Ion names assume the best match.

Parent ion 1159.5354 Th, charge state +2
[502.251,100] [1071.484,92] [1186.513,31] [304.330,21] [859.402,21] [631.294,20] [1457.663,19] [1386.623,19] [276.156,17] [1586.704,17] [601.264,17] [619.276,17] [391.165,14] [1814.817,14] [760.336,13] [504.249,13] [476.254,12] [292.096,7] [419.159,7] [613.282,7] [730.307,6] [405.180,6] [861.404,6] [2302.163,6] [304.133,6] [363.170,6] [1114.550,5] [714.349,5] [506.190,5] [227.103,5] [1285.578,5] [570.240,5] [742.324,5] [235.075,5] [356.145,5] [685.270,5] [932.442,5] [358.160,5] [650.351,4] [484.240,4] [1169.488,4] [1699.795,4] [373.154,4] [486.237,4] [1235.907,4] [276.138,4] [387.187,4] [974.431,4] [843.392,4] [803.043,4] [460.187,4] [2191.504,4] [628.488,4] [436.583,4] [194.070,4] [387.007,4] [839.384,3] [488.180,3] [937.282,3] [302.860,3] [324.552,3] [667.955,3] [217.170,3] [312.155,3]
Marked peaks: 276.156 y2, 502.251 y4, 631.294 y5, 760.336 y6, 859.402 y7, 974.431 y8, 1071.484 y9, 1186.513 y10, 1285.578 y11, 1386.623 y12, 1457.663 y13, 1586.704 y14, 1699.795 y15, 1814.817 y16, 405.180 b4, 504.249 b5, 619.276 b6, 861.404 b8, 932.442 b9, 387.187 y3-H2O, 484.240 y4-H2O, 613.282 y5-H2O, 742.324 y6-H2O, 1169.488 y10-NH3, 486.237 b5-H2O, 601.264 b6-H2O, 714.349 b7-H2O, 843.392 b8-H2O, 1114.550 b11-H2O, 476.254 a5, 227.103 internal-EP, 235.075 internal-SM(+15.99), 292.096 internal-SM(+15.99)G, 304.133 internal-M(+15.99)GV, 312.155 internal-VDP, 356.145 internal-EEP, 358.160 internal-DLE, 391.165 internal-SM(+15.99)GV, 419.159 internal-M(+15.99)GVD, 570.240 internal-PDVEE
Sequence: LSM(+15.99)GVDLEATVDPDVEEPEEK (almost certain)
Calculated monoisotopic mass: 2317.0519 Da
Explained intensity: 83%
Measured neutral mass: 2317.056 Da

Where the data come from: The sample was digested using trypsin. Instrument: Q Exactive.